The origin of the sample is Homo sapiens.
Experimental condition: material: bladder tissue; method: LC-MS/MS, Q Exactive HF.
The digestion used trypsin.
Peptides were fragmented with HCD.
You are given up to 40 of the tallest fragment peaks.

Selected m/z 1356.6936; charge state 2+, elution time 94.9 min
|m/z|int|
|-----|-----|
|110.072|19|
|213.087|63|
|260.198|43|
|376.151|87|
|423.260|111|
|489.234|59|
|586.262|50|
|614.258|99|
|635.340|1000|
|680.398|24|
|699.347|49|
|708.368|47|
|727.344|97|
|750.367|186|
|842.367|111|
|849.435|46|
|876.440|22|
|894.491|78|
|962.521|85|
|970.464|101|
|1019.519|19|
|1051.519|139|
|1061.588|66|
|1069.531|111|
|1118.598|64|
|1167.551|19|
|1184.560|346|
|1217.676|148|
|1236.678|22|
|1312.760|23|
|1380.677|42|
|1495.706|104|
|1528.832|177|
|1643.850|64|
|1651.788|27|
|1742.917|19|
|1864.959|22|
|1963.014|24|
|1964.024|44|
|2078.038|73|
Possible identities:
  DFVDHLDKVDPVDGVVLVDPDYLK | 99%
Modified residues: none
Molecular formula: C124H190N28O40
Calculated mass: 2711.3694 Da
Error: +1.2 ppm
Bonds covered: 16 of 23
Protein match: Beta-arrestin-2 (ARRB2, P32121)
Taxon: Homo sapiens
Stretches of unproven order: D1-D4, P11-V12, G14-V15, P20-D21, L23-K24
Ions assigned:
110.072 → imm H
213.087 → DP internal
260.198 → y2
376.151 → PDY internal
423.260 → y3
489.234 → PDYL internal
586.262 → a5
614.258 → b5
635.340 → y5
699.347 → a6
727.344 → b6
750.367 → y6
842.367 → b7
849.435 → y7
962.521 → y8
970.464 → b8
1051.519 → b9-H2O
1061.588 → y9
1069.531 → b9
1118.598 → y20 2+
1184.560 → b10
1217.676 → y11
1380.677 → b12
1495.706 → b13
1528.832 → y14
1643.850 → y15
1651.788 → b15
1742.917 → y16
1963.014 → b18
1964.024 → b18 isotope
2078.038 → b19